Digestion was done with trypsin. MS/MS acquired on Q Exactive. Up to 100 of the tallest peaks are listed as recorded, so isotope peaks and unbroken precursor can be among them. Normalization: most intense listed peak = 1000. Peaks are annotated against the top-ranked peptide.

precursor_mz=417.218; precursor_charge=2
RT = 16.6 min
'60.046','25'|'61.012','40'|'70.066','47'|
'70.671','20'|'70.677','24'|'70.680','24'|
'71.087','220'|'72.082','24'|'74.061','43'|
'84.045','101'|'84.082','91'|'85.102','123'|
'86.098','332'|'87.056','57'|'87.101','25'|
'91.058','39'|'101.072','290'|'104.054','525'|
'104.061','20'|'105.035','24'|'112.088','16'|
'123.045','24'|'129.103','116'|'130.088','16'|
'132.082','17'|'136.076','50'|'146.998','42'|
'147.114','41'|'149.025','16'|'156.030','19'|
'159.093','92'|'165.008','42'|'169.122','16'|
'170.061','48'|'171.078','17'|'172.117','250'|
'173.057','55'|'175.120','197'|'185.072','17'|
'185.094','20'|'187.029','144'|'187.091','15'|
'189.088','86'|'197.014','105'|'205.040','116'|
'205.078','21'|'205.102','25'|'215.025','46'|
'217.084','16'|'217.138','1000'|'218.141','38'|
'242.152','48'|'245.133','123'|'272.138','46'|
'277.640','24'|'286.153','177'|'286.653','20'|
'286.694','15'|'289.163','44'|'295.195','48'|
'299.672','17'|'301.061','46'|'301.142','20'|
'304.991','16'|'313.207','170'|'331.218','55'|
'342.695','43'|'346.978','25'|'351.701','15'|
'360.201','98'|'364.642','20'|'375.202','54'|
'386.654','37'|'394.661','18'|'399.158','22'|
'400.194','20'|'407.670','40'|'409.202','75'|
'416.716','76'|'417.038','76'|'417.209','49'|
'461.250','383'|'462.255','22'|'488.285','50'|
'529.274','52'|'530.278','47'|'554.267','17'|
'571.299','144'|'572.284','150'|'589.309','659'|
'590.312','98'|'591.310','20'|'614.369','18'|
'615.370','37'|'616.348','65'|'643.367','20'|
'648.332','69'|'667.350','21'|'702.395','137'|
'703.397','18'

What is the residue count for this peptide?
Its length is 7 residues.

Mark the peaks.
175.120 = y1 +R, 289.163 = y2 +N, 360.201 = y3 +A, 461.250 = y4 +T, 589.309 = y5 +Q, 702.395 = y6 +L, 351.701 = y6^2, 245.133 = b2 +ML, 272.138 = y2-17, 571.299 = y5-18, 572.284 = y5-17, 286.153 = y5-18^2, 342.695 = y6-18^2, 217.138 = a2, 242.152 = internal-LQ, 74.061 = imm(T), 84.045 = imm(Q-17), 86.098 = imm(L/I), 87.056 = imm(N), 101.072 = imm(Q), 104.054 = imm(M), 112.088 = imm(R-17), 87.101 = imm(L/I)+i, 218.141 = a2+i, 286.653 = y5-18^2+i, 462.255 = y4+i, 590.312 = y5+i, 591.310 = y5+2i, 703.397 = y6+i

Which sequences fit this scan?
MLQTANR
Confidence: firm

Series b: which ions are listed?
b2.